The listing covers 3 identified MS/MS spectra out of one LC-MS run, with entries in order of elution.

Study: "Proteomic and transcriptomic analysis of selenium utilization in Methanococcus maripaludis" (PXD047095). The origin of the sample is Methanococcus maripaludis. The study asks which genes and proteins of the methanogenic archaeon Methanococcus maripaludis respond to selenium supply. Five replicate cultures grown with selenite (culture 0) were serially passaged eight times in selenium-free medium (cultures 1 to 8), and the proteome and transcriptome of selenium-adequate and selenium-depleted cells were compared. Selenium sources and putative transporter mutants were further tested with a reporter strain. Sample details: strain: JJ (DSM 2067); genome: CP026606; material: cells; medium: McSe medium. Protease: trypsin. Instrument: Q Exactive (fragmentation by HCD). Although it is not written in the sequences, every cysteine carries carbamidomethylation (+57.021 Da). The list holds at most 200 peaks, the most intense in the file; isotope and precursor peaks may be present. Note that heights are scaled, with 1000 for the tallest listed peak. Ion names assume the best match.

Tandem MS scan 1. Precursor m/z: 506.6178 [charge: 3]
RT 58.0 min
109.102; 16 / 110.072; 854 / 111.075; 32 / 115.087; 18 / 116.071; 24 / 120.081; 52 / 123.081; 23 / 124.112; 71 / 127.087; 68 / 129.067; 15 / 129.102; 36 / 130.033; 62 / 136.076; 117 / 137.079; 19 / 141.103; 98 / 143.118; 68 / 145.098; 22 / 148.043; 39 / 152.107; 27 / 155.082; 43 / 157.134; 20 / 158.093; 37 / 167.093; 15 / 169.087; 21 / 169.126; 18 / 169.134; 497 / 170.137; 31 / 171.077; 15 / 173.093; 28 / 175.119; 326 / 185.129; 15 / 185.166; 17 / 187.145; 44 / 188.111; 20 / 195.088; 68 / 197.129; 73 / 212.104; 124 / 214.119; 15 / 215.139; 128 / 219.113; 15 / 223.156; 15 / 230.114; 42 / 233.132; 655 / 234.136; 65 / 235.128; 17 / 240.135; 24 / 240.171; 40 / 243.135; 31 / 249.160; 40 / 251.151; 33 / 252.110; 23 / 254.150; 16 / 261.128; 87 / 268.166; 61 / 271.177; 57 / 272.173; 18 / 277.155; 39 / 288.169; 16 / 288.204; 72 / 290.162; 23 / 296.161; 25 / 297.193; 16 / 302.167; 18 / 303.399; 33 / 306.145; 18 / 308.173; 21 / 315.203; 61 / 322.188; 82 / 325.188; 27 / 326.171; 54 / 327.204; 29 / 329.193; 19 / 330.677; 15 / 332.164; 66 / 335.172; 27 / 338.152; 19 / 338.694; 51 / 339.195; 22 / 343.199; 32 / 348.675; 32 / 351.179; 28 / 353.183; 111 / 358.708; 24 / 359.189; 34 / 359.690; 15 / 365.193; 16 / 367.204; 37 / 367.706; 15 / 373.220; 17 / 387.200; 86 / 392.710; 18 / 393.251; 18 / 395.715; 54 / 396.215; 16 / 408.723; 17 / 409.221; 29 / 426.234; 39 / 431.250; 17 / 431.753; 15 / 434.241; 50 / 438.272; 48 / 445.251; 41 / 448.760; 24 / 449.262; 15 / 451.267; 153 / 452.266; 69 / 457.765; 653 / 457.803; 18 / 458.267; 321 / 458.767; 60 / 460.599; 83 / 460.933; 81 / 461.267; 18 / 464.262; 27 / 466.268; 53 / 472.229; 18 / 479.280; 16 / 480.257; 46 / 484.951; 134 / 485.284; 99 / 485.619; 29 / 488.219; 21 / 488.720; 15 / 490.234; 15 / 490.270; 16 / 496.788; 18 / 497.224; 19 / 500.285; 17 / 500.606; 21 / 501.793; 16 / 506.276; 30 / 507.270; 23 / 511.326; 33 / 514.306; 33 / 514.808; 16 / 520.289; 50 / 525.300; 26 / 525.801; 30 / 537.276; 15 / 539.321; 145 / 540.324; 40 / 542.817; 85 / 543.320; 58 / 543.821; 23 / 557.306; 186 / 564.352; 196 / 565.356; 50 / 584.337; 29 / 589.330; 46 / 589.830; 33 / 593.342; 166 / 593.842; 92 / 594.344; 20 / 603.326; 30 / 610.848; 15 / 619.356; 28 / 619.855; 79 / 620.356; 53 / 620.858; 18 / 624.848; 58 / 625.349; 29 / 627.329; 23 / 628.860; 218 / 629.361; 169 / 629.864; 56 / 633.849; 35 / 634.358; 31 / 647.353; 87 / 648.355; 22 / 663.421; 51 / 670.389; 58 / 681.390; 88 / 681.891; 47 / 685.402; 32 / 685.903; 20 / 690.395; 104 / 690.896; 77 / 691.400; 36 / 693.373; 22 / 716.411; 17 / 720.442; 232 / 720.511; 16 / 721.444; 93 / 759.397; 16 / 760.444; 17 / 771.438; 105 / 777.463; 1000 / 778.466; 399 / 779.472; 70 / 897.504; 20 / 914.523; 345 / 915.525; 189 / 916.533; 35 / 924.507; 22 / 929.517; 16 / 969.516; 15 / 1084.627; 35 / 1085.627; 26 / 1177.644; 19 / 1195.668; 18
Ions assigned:
110.072  imm(H)
111.075  imm(H)+i
136.076  imm(Y)
137.079  imm(Y)+i
145.098  int(AT-CO)
155.082  int(AT-H2O)
157.134  int(IA-CO)
158.093  y1-NH3
167.093  int(HG-CO)
173.093  int(AT)
175.119  y1
185.129  int(IA)
195.088  int(HG)
197.129  b2-CH4SO
212.104  int(ATG-H2O)
214.119  int(GGV)
223.156  int(IH-CO)
230.114  int(ATG)
233.132  a2
234.136  a2+i
249.160  int(IY-CO)
251.151  int(IH)
252.110  int(HGG)
261.128  b2
268.166  b3-CH4SO
271.177  y2-NH3
277.155  int(IY)
288.204  y2
308.173  int(GIH)
327.204  int(GGVI)
332.164  b3
343.199  int(IATG)
351.179  int(HGGV)
365.193  int(GIHG)
409.221  int(TGIH)
426.234  b5-CH4SO
434.241  y3-NH3
451.267  y3
457.765  y8²⁺
458.267  y8²⁺+i
458.767  y8²⁺+2i
484.951  precursor-CH4SO³⁺
485.284  precursor-CH4SO³⁺+i
485.619  precursor-CH4SO³⁺+2i
490.234  b5
500.285  precursor-H2O³⁺
500.606  precursor-NH3³⁺
514.306  y9²⁺
514.808  y9²⁺+i
539.321  b6-CH4SO
540.324  b6-CH4SO+i
542.817  y10²⁺
543.320  y10²⁺+i
543.821  y10²⁺+2i
564.352  y4
565.356  y4+i
584.337  y11-H2O²⁺
593.342  y11²⁺
593.842  y11²⁺+i
594.344  y11²⁺+2i
619.855  y12-H2O²⁺
620.356  y12-H2O²⁺+i
620.858  y12-H2O²⁺+2i
628.860  y12²⁺
629.361  y12²⁺+i
629.864  y12²⁺+2i
663.421  y5
685.402  y13²⁺
685.903  y13²⁺+i
720.442  y6
721.444  y6+i
760.444  y7-NH3
777.463  y7
778.466  y7+i
779.472  y7+2i
897.504  y8-NH3
914.523  y8
915.525  y8+i
916.533  y8+2i
1084.627  y10
1085.627  y10+i
Plausible peptides:
1. M[Oxidation]IATGIHGGVIYIR via the M+1 peak - 0.99
Mods: oxidation on M1; Theoretical neutral mass: 1515.8232 Da; Bond coverage: 13 of 13; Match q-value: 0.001

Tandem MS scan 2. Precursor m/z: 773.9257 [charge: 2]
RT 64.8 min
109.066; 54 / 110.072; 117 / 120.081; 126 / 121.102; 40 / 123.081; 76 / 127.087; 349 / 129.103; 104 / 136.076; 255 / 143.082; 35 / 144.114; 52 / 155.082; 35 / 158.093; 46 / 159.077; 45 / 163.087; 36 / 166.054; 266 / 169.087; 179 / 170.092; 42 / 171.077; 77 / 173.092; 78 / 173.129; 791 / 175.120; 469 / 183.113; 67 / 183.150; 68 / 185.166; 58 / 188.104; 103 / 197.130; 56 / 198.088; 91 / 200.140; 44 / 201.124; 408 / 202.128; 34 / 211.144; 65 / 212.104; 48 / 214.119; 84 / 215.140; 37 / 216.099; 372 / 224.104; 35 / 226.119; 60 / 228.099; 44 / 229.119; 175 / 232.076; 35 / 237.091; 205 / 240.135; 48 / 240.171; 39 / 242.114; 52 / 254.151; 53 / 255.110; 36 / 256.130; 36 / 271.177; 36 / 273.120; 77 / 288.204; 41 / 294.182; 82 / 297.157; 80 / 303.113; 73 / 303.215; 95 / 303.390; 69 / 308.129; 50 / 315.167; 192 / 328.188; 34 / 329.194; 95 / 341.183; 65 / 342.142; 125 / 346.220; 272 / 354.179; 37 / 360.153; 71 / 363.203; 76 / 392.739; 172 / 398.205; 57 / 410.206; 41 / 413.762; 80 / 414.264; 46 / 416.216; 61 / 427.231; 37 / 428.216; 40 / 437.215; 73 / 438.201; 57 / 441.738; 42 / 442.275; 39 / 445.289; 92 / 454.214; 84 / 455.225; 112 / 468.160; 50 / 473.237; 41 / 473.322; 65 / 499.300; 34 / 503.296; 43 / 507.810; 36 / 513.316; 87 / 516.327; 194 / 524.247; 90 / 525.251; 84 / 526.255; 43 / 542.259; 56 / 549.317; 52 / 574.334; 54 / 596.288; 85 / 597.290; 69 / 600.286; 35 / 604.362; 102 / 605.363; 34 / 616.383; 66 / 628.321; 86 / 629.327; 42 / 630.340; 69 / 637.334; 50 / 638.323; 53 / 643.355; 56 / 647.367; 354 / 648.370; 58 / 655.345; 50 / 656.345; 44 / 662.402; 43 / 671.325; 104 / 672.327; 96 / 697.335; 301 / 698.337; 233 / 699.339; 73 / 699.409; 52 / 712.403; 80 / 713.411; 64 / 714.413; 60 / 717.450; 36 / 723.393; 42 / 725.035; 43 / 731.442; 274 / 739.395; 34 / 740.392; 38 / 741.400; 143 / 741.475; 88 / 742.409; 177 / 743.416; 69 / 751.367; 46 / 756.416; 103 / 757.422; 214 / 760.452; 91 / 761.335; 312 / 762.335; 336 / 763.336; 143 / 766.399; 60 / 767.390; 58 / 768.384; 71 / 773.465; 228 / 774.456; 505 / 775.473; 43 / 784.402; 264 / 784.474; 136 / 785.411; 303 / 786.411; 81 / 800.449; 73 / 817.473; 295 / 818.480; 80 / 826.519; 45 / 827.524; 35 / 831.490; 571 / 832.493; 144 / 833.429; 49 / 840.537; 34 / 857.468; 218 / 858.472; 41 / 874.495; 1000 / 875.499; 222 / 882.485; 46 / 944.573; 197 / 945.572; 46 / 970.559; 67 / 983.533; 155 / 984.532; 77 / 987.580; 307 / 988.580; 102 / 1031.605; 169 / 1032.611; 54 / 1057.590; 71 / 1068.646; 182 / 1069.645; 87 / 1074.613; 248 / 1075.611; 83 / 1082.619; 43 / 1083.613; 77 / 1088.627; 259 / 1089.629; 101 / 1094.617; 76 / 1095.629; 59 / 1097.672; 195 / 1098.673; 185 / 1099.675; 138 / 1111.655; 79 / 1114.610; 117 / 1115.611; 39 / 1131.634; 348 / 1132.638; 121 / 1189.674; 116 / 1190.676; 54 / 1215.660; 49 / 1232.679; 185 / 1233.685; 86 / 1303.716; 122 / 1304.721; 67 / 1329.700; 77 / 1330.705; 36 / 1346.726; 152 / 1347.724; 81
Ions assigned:
158.093  y1-NH3
173.129  a2
175.120  y1
183.113  b2-H2O
201.124  b2
202.128  b2+i
255.110  int(NTG-H2O)
273.120  int(NTG)
297.157  b3-H2O
315.167  b3
329.194  y2-NH3
346.220  y2
360.153  int(NTGS)
398.205  b4-H2O
416.216  b4
445.289  y3
455.225  b5-H2O
473.237  b5
499.300  y4-NH3
516.327  y4
542.259  b6-H2O
630.340  y5-NH3
647.367  y5
648.370  y5+i
655.345  b7-H2O
656.345  b7-H2O+i
723.393  y14²⁺
760.452  y6
800.449  y7-NH3
817.473  y7
818.480  y7+i
857.468  y8-NH3
858.472  y8-NH3+i
874.495  y8
875.499  y8+i
970.559  y9-NH3
987.580  y9
988.580  y9+i
1057.590  y10-NH3
1074.613  y10
1075.611  y10+i
1114.610  y11-NH3
1115.611  y11-NH3+i
1131.634  y11
1132.638  y11+i
1215.660  y12-NH3
1232.679  y12
1233.685  y12+i
1329.700  y13-NH3
1330.705  y13-NH3+i
1346.726  y13
1347.724  y13+i
Plausible peptides:
1. TVNTGSLGGIMAVK[Carbamyl]R - 0.90
Mods: carbamylation on K14; Theoretical neutral mass: 1545.8297 Da; Precursor error: +4.6 ppm; Bond coverage: 14 of 14; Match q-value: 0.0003

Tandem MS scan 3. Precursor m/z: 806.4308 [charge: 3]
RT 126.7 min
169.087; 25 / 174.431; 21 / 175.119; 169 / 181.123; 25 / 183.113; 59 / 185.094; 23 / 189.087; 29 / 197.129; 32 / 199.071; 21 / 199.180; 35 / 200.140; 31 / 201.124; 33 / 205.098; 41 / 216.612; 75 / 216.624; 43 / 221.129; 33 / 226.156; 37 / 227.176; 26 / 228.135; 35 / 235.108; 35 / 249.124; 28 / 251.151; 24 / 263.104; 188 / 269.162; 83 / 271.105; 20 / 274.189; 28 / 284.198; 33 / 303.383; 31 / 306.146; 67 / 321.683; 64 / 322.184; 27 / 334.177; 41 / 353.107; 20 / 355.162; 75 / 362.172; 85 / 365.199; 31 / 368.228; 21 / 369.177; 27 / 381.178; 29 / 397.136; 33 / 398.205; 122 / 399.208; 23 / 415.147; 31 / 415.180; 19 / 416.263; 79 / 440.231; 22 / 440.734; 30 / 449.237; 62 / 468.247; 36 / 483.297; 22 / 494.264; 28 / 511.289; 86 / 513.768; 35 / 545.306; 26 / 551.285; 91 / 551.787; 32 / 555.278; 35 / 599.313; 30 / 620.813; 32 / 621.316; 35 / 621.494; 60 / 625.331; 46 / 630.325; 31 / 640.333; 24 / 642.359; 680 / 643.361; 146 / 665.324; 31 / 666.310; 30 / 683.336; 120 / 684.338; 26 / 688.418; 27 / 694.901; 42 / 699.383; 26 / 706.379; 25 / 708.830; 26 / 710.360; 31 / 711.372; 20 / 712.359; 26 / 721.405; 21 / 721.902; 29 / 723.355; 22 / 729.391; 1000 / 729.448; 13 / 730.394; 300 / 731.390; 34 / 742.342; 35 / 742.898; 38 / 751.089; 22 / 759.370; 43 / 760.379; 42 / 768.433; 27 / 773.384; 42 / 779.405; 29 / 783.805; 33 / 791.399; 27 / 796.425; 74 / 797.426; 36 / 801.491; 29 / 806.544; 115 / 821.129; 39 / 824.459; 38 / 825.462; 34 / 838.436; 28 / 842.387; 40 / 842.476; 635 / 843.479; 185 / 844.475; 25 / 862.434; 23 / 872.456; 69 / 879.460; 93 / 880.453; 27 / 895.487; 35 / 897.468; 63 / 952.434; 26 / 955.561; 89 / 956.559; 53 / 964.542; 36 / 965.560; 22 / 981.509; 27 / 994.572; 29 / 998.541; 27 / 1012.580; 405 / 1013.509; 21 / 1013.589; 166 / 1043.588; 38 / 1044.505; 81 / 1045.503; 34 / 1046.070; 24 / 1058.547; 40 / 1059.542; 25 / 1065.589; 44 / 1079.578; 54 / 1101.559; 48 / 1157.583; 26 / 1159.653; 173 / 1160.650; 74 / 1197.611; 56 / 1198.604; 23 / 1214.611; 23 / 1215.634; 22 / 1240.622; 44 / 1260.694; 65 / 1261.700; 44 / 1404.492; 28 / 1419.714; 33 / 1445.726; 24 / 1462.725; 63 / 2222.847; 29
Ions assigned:
175.119  y1
183.113  int(LS-H2O)
185.094  int(SP)
197.129  int(VP)
199.180  int(LL-CO)
201.124  int(LS)
205.098  int(FG)
221.129  int(TF-CO)
227.176  int(LL)
235.108  a2
249.124  int(TF)
263.104  b2
269.162  int(PK[Carbamyl])
284.198  int(GLL)
306.146  int(TFG)
321.683  y5²⁺
322.184  y5²⁺+i
334.177  a3
355.162  int(PEQ)
362.172  b3
365.199  y6²⁺
368.228  int(VPK[Carbamyl])
398.205  int(PK[Carbamyl]E)
399.208  int(PK[Carbamyl]E)+i
415.180  int(EIGD)
416.263  y3
468.247  int(PEQI)
511.289  int(PK[Carbamyl]EI)
545.306  y4
620.813  b11-H2O²⁺
621.316  b11-H2O²⁺+i
625.331  y5-NH3
630.325  b5
642.359  y5
643.361  y5+i
683.336  int(PK[Carbamyl]EIGD)
684.338  int(PK[Carbamyl]EIGD)+i
712.359  y6-NH3
723.355  b13-NH3²⁺
729.391  y6
730.394  y6+i
742.342  b6-NH3
759.370  b6
760.379  b6+i
779.405  b14-H2O²⁺
824.459  y7-H2O
825.462  y7-H2O+i
842.476  y7
843.479  y7+i
844.475  y7+2i
872.456  b7
879.460  b16-H2O²⁺
955.561  y8
956.559  y8+i
994.572  y9-H2O
1012.580  y9
1013.589  y9+i
1044.505  b9
1045.503  b9+i
1157.583  b10
1159.653  y10
1160.650  y10+i
1240.622  b11-H2O
1260.694  y11
1261.700  y11+i
1462.725  b13
Plausible peptides:
1. FDVPK[Carbamyl]EIGDITFGLLSPEQIR - 0.90
Mods: carbamylation on K5; Theoretical neutral mass: 2416.2638 Da; Precursor error: +2.8 ppm; Bond coverage: 16 of 20; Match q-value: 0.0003